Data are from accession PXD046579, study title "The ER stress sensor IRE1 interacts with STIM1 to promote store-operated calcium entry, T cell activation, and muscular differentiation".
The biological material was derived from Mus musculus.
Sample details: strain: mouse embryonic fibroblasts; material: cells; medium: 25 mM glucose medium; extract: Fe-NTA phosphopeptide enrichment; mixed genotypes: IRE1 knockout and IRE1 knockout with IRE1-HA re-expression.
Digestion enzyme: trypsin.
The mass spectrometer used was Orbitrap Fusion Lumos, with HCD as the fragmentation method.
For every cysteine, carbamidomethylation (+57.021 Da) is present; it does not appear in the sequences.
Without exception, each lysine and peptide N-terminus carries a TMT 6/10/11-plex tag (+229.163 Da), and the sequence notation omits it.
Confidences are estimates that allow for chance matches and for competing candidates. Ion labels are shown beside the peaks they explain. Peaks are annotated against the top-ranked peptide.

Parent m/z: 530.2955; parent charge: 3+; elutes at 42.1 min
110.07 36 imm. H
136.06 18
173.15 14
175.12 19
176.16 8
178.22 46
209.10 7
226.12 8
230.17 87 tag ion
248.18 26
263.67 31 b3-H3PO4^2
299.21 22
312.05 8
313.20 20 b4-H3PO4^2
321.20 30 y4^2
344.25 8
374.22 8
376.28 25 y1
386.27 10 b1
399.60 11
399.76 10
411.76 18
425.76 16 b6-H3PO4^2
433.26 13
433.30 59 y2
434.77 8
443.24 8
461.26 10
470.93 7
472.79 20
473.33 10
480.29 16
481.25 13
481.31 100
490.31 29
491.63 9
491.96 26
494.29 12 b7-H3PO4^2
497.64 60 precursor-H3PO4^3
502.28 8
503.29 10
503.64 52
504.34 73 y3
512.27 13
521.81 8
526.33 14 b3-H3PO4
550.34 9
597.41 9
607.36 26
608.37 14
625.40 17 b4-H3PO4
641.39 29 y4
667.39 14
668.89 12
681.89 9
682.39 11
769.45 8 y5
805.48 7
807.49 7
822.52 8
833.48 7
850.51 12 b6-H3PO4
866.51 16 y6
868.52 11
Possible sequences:
- RAS[Phospho]VPQHAGK (99%)
Modified residues: phosphorylation on S3
Theoretical neutral mass: 1587.8652 Da
Mass error: -0.3 ppm
Protein match: Nucleolar and coiled-body phosphoprotein 1 (Nolc1, E9Q5C9)
Species: Mus musculus
Neutral mass: 1587.865 Da